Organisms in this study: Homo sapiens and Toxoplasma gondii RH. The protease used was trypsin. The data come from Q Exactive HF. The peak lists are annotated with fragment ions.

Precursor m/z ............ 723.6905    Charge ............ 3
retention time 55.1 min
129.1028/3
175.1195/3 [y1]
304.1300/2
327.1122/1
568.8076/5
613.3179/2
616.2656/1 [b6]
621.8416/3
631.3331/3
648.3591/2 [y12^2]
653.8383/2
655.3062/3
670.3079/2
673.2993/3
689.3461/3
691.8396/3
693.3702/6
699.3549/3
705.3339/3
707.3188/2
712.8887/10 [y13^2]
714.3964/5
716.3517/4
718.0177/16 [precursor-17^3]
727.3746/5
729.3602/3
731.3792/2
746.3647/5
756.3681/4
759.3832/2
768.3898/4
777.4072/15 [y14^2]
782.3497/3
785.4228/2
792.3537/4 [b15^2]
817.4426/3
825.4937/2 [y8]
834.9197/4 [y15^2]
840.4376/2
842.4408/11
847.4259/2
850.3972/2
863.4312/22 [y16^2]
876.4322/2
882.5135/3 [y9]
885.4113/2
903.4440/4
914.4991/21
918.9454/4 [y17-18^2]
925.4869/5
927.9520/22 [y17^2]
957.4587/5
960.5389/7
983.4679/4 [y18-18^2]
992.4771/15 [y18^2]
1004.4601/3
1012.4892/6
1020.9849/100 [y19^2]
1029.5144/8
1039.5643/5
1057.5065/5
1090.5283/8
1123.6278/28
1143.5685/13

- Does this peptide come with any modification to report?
  No modification to report.

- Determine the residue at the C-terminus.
  R, arginine.

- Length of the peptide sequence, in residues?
  Residues: 20.

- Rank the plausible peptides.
  KGEEGDEEREQGPAALGQIR
Chance of being right: 0.99